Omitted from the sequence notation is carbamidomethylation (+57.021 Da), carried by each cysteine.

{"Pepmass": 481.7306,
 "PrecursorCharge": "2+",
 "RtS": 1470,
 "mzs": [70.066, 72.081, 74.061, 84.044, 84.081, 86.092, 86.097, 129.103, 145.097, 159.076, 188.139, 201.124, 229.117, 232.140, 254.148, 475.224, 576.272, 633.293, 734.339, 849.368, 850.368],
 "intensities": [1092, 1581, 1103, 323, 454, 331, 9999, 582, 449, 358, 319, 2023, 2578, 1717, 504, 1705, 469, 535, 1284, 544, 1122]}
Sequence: IDTGTGADGR (prob. 99%)
Precursor error: +0.2 ppm | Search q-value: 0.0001 | Neutral mass: 961.447 Da | Residues whose order the peaks leave open: G6-D8, G9-R10
Ions assigned: 232.140 is y2; 475.224 is y5; 576.272 is y6; 633.293 is y7; 734.339 is y8; 849.368 is y9; 229.117 is b2; 201.124 is a2; 159.076 is internal TG; 74.061 is imm. T; 86.097 is imm. L/I

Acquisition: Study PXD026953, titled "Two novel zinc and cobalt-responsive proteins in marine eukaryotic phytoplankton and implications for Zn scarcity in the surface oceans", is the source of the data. Digestion protease: trypsin. The instrument was Q Exactive.